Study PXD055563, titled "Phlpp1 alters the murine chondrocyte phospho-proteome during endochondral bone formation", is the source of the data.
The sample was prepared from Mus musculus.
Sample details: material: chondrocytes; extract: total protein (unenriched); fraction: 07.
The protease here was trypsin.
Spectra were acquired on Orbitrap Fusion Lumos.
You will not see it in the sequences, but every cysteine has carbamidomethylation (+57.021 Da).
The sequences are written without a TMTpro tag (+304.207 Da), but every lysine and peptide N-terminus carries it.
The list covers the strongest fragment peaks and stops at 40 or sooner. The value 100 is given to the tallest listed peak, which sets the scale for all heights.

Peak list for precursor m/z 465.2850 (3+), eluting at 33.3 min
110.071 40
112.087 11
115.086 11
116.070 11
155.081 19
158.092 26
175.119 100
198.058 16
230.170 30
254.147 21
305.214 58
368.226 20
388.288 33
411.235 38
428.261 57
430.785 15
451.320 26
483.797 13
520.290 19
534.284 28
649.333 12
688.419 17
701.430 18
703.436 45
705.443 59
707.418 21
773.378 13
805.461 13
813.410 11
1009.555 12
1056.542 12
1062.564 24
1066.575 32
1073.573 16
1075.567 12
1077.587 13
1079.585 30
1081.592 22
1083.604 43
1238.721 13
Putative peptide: GGDKPGVR (confidence 0.65); or something else (confidence 0.35)
Observed mass: 1392.833 Da
Peaks accounted for: {"immonium R-NH3": 112.087, "y1-NH3": 158.092, "y1": 175.119, "int PGV": 254.147, "tag ion": 305.214, "y4-NH3": 411.235, "y4": 428.261, "y5^2": 430.785, "b4^2": 483.797, "b3": 534.284}